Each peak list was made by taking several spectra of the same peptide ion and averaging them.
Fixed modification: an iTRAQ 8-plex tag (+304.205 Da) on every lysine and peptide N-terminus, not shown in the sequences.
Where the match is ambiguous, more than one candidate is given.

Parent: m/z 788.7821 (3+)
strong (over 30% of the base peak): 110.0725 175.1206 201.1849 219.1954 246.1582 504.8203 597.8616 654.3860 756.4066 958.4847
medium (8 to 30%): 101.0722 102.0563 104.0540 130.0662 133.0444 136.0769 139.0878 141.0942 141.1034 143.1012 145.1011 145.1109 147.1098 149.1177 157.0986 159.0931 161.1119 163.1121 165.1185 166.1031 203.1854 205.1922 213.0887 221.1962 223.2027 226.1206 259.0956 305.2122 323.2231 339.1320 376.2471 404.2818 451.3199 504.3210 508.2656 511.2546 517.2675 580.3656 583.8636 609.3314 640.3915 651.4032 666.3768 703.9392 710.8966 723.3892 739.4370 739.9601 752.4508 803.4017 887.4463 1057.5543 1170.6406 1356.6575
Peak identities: y1 +R = 175.1206, y2 +A = 246.1582, y7 = 756.4066, y8 +M = 887.4463, y9 +A = 958.4847, y10 +V = 1057.5543, y11 +L = 1170.6406, b1 +V = 404.2818, b4^2 +KGD = 504.8203, b5^2 +W = 597.8616, b7^2 +LV = 703.9392, int(PQGLD) = 511.2546, imm. Q = 101.0722, imm. M = 104.0540, imm. W = 159.0931, whole tag = 305.2122
Possible sequences:
#1 VKGDWLVAMPQGLDAR | 0.99
Modified residues: only the fixed ones
Molecular formula: C92[13C]14H174N28[15N]2O28S
Calculated monoisotopic mass: 2363.3245 Da
Share of listed intensity explained: 38%
Order taken from the database: K2-D4, P10-D14

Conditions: The sample analysed here came from Escherichia coli. Fragmentation was done with HCD.